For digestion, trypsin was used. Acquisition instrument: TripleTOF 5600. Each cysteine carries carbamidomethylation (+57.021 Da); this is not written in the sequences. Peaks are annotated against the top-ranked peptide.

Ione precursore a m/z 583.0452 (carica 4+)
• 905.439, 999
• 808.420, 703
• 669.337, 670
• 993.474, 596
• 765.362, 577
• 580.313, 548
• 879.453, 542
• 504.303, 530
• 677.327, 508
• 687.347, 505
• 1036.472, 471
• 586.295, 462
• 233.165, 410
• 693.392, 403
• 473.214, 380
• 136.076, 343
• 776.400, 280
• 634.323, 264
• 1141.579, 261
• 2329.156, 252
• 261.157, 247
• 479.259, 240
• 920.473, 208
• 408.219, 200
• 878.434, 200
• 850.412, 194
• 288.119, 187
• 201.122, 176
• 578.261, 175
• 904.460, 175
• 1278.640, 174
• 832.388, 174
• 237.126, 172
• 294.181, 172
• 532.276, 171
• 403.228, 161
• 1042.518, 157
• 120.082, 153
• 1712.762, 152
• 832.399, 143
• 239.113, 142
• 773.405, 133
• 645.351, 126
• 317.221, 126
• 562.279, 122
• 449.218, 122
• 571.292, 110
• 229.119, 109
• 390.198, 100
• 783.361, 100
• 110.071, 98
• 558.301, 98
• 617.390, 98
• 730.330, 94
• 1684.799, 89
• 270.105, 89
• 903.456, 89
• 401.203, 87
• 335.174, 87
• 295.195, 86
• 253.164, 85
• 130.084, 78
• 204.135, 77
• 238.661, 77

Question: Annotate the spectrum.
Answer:
  403.228 y(4)
  532.276 y(5) +E
  645.351 y(6) +I
  773.405 y(7) +Q
  920.473 y(8) +F
  783.361 y(13)++
  1712.762 y(14) +F
  504.303 b(4)
  617.390 b(5) +I
  1141.579 b(9)
  571.292 b(9)++
  1278.640 b(10) +H
  1684.799 b(13) +MFQ
  562.279 b(13)+++
  130.084 y(1)-NH3
  903.456 y(8)-NH3
  253.164 b(2)-NH3
  2329.156 parent
  110.071 imm H
  120.082 imm F

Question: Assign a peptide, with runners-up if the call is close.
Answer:
1) IRPHIFFDDHMFQIEGAQK (near certain, 99%)

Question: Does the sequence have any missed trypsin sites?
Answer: Zero.

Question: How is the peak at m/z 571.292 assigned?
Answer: m/z 571.292, ion b(9)++, the first 9 residues (IRPHIFFDD), charge 2+.